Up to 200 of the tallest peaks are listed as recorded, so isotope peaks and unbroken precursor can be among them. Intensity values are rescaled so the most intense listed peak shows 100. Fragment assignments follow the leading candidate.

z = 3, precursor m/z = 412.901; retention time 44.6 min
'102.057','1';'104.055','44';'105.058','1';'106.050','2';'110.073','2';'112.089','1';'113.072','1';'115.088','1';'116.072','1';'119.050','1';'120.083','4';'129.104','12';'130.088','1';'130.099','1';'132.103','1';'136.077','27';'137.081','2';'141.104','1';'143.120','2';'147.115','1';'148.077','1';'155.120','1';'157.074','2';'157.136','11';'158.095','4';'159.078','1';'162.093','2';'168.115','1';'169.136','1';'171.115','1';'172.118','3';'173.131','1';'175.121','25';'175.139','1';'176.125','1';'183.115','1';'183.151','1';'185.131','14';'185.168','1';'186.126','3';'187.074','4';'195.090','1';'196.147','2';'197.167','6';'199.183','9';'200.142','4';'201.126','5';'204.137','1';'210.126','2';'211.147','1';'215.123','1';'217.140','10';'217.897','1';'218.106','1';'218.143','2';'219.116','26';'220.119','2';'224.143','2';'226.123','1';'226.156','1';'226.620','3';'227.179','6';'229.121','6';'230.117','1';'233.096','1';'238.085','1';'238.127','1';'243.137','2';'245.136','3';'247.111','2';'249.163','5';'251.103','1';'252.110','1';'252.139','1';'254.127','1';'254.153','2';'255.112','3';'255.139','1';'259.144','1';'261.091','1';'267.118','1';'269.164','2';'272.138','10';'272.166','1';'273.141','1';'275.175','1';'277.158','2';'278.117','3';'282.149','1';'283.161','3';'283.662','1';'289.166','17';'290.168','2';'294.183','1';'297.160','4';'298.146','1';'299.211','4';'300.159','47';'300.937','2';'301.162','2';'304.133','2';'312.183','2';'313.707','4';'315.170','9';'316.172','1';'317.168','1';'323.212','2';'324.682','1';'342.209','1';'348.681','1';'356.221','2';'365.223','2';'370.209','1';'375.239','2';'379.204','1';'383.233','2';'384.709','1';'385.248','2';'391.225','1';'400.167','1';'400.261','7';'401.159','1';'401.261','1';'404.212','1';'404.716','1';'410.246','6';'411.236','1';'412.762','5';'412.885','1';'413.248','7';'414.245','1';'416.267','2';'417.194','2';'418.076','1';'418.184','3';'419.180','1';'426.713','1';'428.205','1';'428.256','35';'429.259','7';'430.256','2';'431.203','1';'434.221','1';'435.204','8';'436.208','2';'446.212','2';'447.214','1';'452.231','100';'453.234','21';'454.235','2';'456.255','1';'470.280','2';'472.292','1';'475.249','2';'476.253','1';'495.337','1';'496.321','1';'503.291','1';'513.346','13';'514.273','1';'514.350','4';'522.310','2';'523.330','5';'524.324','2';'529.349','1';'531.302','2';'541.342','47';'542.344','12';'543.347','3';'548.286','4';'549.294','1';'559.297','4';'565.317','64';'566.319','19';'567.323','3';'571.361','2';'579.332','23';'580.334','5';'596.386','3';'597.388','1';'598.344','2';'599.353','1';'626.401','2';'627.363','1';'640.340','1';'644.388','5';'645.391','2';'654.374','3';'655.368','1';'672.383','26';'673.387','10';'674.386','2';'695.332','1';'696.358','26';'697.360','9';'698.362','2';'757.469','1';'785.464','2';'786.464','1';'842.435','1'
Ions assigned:
- y1, 175.121
- y2, 289.166
- y3, 452.231
- y3++, 226.620
- y4, 565.317
- y4++, 283.161
- y5, 696.358
- y5++, 348.681
- b2, 186.126
- b3, 315.170
- b4, 428.256
- b5, 541.342
- b6, 672.383
- b7, 785.464
- y1-NH3, 158.095
- y2-NH3, 272.138
- y3-H2O, 434.221
- y3-NH3, 435.204
- y3-NH3++, 218.106
- y4-NH3, 548.286
- b2-H2O, 168.115
- b3-H2O, 297.160
- b3-NH3, 298.146
- b4-H2O, 410.246
- b5-H2O, 523.330
- b6-H2O, 654.374
- a4, 400.261
- a5, 513.346
- a6, 644.388
- a7, 757.469
- int(GE-CO), 159.078
- int(GE), 187.074
- int(LL-CO), 199.183
- int(LM-CO), 217.140
- int(LL), 227.179
- int(EL), 243.137
- int(LM), 245.136
- int(IY-CO), 249.163
- int(IY), 277.158
- int(YN), 278.117
- int(GEL-H2O), 282.149
- int(GEL), 300.159
- int(ELL), 356.221
- immonium E, 102.057
- immonium M, 104.055
- immonium R-NH3, 112.089
- immonium Y, 136.077
- immonium M M+1, 105.058
- immonium Y M+1, 137.081
- y1 M+1, 176.125
- int(LM-CO) M+1, 218.143
- y2-NH3 M+1, 273.141
- y4++ M+1, 283.662
- y2 M+1, 290.168
- int(GEL) M+1, 301.162
- b3 M+1, 316.172
- a4 M+1, 401.261
- b4 M+1, 429.259
- y3-NH3 M+1, 436.208
- y3 M+1, 453.234
- y3 M+2, 454.235
- a5 M+1, 514.350
- b5 M+1, 542.344
- b5 M+2, 543.347
- y4-NH3 M+1, 549.294
- y4 M+1, 566.319
- y4 M+2, 567.323
- a6 M+1, 645.391
- b6 M+1, 673.387
- b6 M+2, 674.386
- y5 M+1, 697.360
- y5 M+2, 698.362
- b7 M+1, 786.464
Suggested sequence: KGELLMIYNR [very high, 99%]
Modified residues: none | Calculated mass: 1235.6696 Da | Cleavages seen: 8 of 9 | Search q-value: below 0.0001 | Residues the ladder does not order: K1-G2

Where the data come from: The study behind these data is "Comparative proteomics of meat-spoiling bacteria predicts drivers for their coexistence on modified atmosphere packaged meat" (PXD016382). enzyme=trypsin. MS instrument: Q Exactive HF-X | fragmentation: HCD.